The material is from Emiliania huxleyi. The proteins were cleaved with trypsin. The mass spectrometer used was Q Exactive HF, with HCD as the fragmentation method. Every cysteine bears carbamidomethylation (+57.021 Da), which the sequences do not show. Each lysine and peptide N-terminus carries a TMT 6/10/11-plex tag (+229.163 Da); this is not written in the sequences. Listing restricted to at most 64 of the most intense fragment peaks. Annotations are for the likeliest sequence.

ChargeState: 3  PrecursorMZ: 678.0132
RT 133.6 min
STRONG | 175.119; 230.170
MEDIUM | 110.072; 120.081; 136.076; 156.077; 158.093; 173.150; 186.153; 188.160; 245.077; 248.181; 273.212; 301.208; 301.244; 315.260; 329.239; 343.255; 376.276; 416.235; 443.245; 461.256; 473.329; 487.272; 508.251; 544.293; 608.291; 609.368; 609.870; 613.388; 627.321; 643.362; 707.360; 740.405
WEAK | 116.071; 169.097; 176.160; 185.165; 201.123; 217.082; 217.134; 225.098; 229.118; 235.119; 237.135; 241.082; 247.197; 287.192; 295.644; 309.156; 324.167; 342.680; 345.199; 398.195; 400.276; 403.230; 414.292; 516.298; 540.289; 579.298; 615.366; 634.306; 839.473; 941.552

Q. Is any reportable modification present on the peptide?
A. Modified: yes (oxidation on M4).

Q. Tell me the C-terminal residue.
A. That is arginine (R).

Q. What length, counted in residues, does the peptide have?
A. It contains 16 residues.

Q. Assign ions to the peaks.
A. 110.072: imm. H | 158.093: y1-17 | 175.119: y1 | 230.170: whole tag | 287.192: b1 | 324.167: int(SHV) | 403.230: y3 | 443.245: b3-18 | 461.256: b3 | 540.289: y4 | 544.293: b4-64 | 608.291: b4 | 627.321: y5 | 643.362: b5-64 | 707.360: b5 | 740.405: y6 | 839.473: y7

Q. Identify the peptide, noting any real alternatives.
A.
1. GSSM(ox)VIDEEVLSHVER	almost certain